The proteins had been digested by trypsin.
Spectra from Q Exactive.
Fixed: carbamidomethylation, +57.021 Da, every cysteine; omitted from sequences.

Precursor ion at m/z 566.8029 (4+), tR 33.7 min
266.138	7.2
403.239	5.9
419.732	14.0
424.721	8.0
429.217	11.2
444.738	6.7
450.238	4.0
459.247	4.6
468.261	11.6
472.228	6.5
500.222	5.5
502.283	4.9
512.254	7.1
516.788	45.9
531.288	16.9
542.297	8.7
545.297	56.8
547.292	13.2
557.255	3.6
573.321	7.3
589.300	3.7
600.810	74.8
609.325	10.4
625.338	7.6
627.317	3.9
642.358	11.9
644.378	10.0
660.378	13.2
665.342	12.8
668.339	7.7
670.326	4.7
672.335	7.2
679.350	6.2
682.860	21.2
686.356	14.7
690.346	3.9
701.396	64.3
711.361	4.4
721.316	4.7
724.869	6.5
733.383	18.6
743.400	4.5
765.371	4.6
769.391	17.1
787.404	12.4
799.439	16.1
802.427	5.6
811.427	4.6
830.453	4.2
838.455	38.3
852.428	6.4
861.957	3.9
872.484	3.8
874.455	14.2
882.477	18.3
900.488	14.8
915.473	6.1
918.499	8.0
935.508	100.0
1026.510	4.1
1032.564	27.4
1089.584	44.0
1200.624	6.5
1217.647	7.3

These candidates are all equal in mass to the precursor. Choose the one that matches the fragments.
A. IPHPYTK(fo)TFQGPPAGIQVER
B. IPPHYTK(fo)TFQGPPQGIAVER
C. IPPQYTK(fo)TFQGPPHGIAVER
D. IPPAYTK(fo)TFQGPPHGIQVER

D

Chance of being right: 0.90
Explained peaks:
531.288 y4
644.378 y5
701.396 y6
838.455 y7
419.732 y7²⁺
935.508 y8
468.261 y8²⁺
1032.564 y9
516.788 y9²⁺
1089.584 y10
545.297 y10²⁺
1217.647 y11
609.325 y11²⁺
682.860 y12²⁺
733.383 y13²⁺
811.427 y14²⁺
861.957 y15²⁺
542.297 b5
799.439 b7
900.488 b8
665.342 b12²⁺
459.247 y8-H2O²⁺
1200.624 y11-NH3
600.810 y11-NH3²⁺
724.869 y13-NH3²⁺
802.427 y14-H2O²⁺
625.338 b6-H2O
882.477 b8-H2O
429.217 PPAY internal
589.300 PAYTK(fo) internal
686.356 PPAYTK(fo) internal
690.346 PAYTK(fo)T internal